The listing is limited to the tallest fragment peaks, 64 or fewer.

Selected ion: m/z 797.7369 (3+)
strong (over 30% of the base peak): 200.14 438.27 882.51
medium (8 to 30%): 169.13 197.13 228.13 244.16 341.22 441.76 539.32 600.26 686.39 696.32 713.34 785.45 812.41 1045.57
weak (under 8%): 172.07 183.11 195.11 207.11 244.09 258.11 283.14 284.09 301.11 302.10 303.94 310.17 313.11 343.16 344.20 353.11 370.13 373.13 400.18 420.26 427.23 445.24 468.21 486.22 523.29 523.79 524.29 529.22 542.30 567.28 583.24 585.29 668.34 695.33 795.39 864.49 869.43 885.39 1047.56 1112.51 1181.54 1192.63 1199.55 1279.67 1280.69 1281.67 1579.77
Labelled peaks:
y(2)+ +PK 244.16
y(3)+ +P 341.22
y(4)+ +P 438.27
y(5)+ +T 539.32
y(6)+ +F 686.39
y(7)+ +V 785.45
y(8)+ +P 882.51
y(8)++ 441.76
y(9)+ +Y 1045.57
y(9)++ 523.29
y(10)+ +F 1192.63
y(11)+ +S 1279.67
y(14)+ +GNE 1579.77
b(2)+ +NI 228.13
b(3)+ +D 343.16
b(4)+ +G 400.18
b(5)+ +E 529.22
b(6)+ +A 600.26
b(7)+ +L 713.34
b(8)+ +V 812.41
b(9)+ +G 869.43
b(11)+ +NE 1112.51
b(12)+ +S 1199.55
y(4)-H2O+ 420.26
y(8)-H2O+ 864.49
b(6)-NH3+ 583.24
b(7)-H2O+ 695.33
b(7)-NH3+ 696.32
b(8)-NH3+ 795.39
b(12)-H2O+ 1181.54
a(2)+ 200.14
internal PV-CO 169.13
internal GN 172.07
internal PP 195.11
internal PV 197.13
internal NE 244.09
internal GEA 258.11
internal DGE-H2O 284.09
internal GNE 301.11
internal DGE 302.10
internal PVF 344.20
internal DGEA 373.13
internal PVFT 445.24
internal PVFTP 542.30
y(9)++ M+1 523.79
Leading candidate: NIDGEALVGNESFYPVFTPPPK [very strong]
Calculated monoisotopic mass: 2390.1794 Da; Mass error: +3.9 ppm; Bond coverage: 18 of 21; Protein's organism: Mus musculus; Observed mass: 2390.189 Da; Order taken from the database: N1-I2, N10-E11, P21-K22

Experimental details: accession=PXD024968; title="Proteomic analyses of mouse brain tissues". Source organism: Mus musculus. Tissue proteins run briefly into an SDS-PAGE gel, single band excised, trypsin digested; label-free shotgun LC-MS/MS on a Q Exactive HF; Mascot search against mouse SwissProt. Protein digestion was performed with trypsin. The measurements used Q Exactive HF as the mass spectrometer and HCD for fragmentation.